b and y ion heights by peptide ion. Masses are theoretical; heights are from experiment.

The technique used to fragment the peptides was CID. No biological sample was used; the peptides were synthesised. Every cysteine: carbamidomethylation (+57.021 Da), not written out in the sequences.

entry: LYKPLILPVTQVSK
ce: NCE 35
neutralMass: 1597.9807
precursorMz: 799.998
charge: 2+
masses: [234.145,277.155,333.213,405.250,421.281,436.266,461.272,492.808,502.302,519.341,549.350,562.320,597.876,615.386,633.895,661.924,683.429,728.471,743.456,758.441,841.555,871.525,938.607,984.609,1037.676,1097.693,1138.723,1194.746,1266.782,1322.841,1365.850,1452.882]
heights: [1,1,1,3,1,1,1,1,1,1,1,1,3,3,1,34,1,11,2,21,10,18,1,6,1,3,1,100,1,1,1,1]
label: ["y2","b2","y3","b3","b7++","y8++","y4","y9++","b4","b9++","y10++","y5","y11++","b5","b11++","y12++","b12++","b6","y13++","y7","b7","y8","b8","y9","b9","y10","b10","y11","b11","y12","b12","b13"]

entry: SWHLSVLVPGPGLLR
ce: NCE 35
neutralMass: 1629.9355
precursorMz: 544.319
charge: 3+
masses: [175.119,201.147,206.092,274.119,278.184,288.203,306.695,355.221,355.685,401.287,404.756,411.178,412.227,458.309,461.298,461.761,510.287,510.832,524.262,538.798,554.348,555.361,587.324,611.294,612.383,615.835,672.377,709.436,710.362,728.919,772.459,808.504,823.446,921.588,922.515,1076.589]
heights: [1,1,1,1,5,1,1,100,39,1,6,1,3,2,1,50,5,5,2,3,1,7,1,1,5,1,1,52,24,1,1,1,8,1,38,1]
label: ["y1","y3++","b3++","b2","y5++","y2","y6++","y7++","b6++","y3","y8++","b3","b7++","y4","y9++","b8++","b9++","y10++","b4","b10++","y11++","y5","b11++","b5","y6","b12++","b13++","y7","b6","b14++","y14++","y8","b7","y9","b8","b10"]

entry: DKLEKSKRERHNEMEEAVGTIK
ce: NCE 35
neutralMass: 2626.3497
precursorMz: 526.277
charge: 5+
masses: [179.110,181.126,209.637,234.466,244.129,259.171,260.197,277.164,294.689,307.679,329.198,351.195,357.213,359.211,361.245,372.212,415.243,418.266,423.732,424.246,453.219,486.256,489.252,507.946,517.334,550.961,553.774,588.372,594.641,600.300,610.795,614.351,672.009,679.324,701.383,717.414,737.371,756.378,757.375,757.722,761.416,795.417,821.896,825.937,827.755,829.478,838.115,846.457,891.457,955.979,963.994,977.497,985.579,1020.500,1056.019,1105.553]
heights: [1,1,2,1,1,15,2,1,5,1,1,1,1,1,5,1,1,100,1,1,1,1,1,3,47,6,21,17,10,2,1,2,1,1,1,4,18,2,1,1,1,3,1,1,1,1,1,1,1,1,1,1,1,1,1,1]
label: ["b3++","y3++","y4++","b6+++","b2","y5++","y2","b7+++","y6++","b5++","b8+++","b6++","b3","y7++","y3","b9+++","b7++","y4","y8++","b10+++","y12+++","b4","y9++","b12+++","y5","b13+++","y10++","y6","b14+++","y15+++","y11++","b5","y17+++","y12++","b6","y7","b18+++","b19+++","y13++","y19+++","b12++","y20+++","y14++","b13++","b21+++","b7","y21+++","y8","b14++","b15++","y16++","y9","b8","b16++","b17++","b18++"]

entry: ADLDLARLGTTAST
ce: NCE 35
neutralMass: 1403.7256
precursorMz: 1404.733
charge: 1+
masses: [415.182,480.230,528.266,537.251,599.304,650.336,755.405,806.437,868.489,877.474,925.510,990.558,1026.558,1105.585,1127.605,1198.643,1218.669,1285.675,1333.696]
heights: [1,1,1,1,1,1,2,1,1,2,1,68,1,2,1,1,100,5,1]
label: ["b4","y5","b5","y6","b6","y7","b7","y8","b8","y9","b9","y10","b10","y11","b11","b12","y12","b13","y13"]

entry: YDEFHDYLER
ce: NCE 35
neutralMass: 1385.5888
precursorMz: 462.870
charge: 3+
masses: [175.119,209.126,279.098,290.658,304.162,346.637,348.172,404.151,408.140,416.701,417.246,485.682,490.235,542.225,554.757,555.209,580.309,606.746,612.270,692.267,695.336,807.294,832.395,970.358,979.463,1083.442]
heights: [2,1,16,1,5,5,1,4,3,5,10,1,21,1,62,62,4,1,100,1,6,1,1,1,1,1]
label: ["y1","y3++","b2","y4++","y2","b5++","y5++","b6++","b3","y6++","y3","b7++","y7++","b8++","y8++","b4","y4","b9++","y9++","b5","y5","b6","y6","b7","y7","b8"]